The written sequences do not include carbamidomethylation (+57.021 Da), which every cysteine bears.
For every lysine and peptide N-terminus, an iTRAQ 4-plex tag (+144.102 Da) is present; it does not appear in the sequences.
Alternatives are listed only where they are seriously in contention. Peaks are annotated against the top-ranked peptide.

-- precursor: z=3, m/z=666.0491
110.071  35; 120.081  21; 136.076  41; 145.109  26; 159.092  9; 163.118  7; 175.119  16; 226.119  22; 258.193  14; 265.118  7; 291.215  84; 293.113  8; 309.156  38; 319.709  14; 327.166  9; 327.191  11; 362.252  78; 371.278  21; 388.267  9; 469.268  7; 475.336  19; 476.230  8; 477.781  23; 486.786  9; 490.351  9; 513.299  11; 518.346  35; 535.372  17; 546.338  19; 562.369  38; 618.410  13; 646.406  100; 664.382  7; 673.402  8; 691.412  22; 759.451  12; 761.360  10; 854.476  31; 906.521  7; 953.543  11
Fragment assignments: 291.215 y1 +K, 362.252 y2 +A, 475.336 y3 +L, 562.369 y4 +S, 691.412 y5 +E, 854.476 y6 +Y, 953.543 y7 +V, 258.193 b1 +I, 371.278 b2 +L, 518.346 b3 +F, 646.406 b4 +Q, 673.402 y5-H2O, 490.351 a3, 618.410 a4, 226.119 QP internal, 265.118 YE-CO internal, 293.113 YE internal, 309.156 PQT-H2O internal, 327.166 PQT internal, 120.081 imm. F, 136.076 imm. Y, 145.109 tag ion
Interpretation: ILFQPQTAVYESLAK
Estimated probability: 99%
PTMs: only the fixed ones
Theoretical neutral mass: 1995.1284 Da
Cleavages seen: 11 of 14
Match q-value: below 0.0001
Taxon: Mus musculus
Precursor neutral mass: 1995.125 Da

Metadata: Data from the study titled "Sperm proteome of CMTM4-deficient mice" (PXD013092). The sample analysed here came from Mus musculus. Conditions of this sample: material: sperm; itraq mix: Cmtm4 knockout and wild type. Protein digestion was performed with trypsin. Mass spectrometer: Q Exactive.